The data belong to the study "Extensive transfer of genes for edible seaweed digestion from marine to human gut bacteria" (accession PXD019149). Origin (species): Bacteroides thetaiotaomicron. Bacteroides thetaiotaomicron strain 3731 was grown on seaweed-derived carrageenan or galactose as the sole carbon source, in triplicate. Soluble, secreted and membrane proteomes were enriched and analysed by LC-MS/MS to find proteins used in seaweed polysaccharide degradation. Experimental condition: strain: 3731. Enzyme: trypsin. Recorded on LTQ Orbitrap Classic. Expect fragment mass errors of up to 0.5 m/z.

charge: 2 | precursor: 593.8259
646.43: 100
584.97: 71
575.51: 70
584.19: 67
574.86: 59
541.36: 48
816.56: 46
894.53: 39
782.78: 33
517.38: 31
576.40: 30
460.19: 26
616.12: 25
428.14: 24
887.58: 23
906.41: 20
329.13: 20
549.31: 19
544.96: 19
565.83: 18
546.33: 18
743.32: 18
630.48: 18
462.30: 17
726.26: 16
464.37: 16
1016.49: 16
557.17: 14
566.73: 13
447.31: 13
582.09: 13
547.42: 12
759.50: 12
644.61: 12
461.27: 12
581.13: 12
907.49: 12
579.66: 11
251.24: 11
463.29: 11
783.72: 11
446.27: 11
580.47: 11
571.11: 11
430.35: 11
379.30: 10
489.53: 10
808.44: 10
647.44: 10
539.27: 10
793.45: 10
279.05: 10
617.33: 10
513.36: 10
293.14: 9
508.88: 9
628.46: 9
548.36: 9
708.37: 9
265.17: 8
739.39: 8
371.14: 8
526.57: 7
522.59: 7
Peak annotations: y3 = 379.30 | y5 = 549.31 | y6 = 646.43 | y7 = 759.50 | y8 = 816.56 | y9 = 887.58 | y10 = 1016.49 | y10 2+ = 508.88 | b4 = 371.14 | b5 = 428.14 | b6 = 541.36 | b9 = 808.44 | a6 = 513.36 | prec-H2O 2+ = 584.97 | y6 isotope = 647.44
Interpretation: VAEAGLPGITMK, probability 99%
Mods: none; Chemical formula: C52H91N13O16S; Precursor mass error: -4.6 ppm; Explained intensity: 32%; Backbone bonds with an ion: 7 of 11; Observed mass: 1185.637 Da